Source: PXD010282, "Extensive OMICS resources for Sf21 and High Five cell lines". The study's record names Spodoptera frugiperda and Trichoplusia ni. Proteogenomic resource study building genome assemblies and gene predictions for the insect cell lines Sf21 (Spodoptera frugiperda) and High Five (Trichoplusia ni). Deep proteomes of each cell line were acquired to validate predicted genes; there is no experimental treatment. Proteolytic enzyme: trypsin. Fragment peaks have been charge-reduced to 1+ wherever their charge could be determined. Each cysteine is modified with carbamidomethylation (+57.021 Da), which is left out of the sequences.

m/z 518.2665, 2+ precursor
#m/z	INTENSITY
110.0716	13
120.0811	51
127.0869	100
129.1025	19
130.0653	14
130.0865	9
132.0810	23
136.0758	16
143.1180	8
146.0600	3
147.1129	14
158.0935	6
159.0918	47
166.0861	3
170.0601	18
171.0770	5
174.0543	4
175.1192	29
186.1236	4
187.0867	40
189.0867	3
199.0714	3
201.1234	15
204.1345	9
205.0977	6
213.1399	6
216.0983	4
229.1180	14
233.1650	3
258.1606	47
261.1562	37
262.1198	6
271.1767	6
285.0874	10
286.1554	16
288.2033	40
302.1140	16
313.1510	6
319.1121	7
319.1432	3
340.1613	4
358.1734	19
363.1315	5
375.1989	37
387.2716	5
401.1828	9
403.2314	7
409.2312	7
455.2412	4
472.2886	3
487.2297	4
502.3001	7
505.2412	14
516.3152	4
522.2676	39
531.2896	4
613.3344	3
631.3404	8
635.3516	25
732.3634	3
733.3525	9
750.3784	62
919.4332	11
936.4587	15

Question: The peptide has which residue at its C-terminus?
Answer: Residue: lysine (K).

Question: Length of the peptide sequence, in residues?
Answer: It has 9 residues.

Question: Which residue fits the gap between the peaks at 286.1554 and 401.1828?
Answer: Taking the difference yields 115.0274, in agreement with aspartate (D), residue mass 115.0269.

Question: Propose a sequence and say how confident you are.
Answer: VWDIFNGGK (0.99)

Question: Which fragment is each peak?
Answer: 120.0811 imm(F) | 129.1025 y1-H2O | 130.0865 y1-NH3 | 147.1129 y1 | 159.0918 imm(W) | 186.1236 y2-H2O | 201.1234 internal-DI-CO | 204.1345 y2 | 229.1180 internal-DI | 258.1606 a2 | 261.1562 y3 | 262.1198 internal-FN | 286.1554 b2 | 302.1140 internal-WD | 319.1432 internal-FNG | 358.1734 y4-NH3 | 375.1989 y4 | 401.1828 b3 | 505.2412 y5-NH3 | 522.2676 y5 | 635.3516 y6 | 732.3634 y7-H2O | 733.3525 y7-NH3 | 750.3784 y7 | 919.4332 y8-NH3 | 936.4587 y8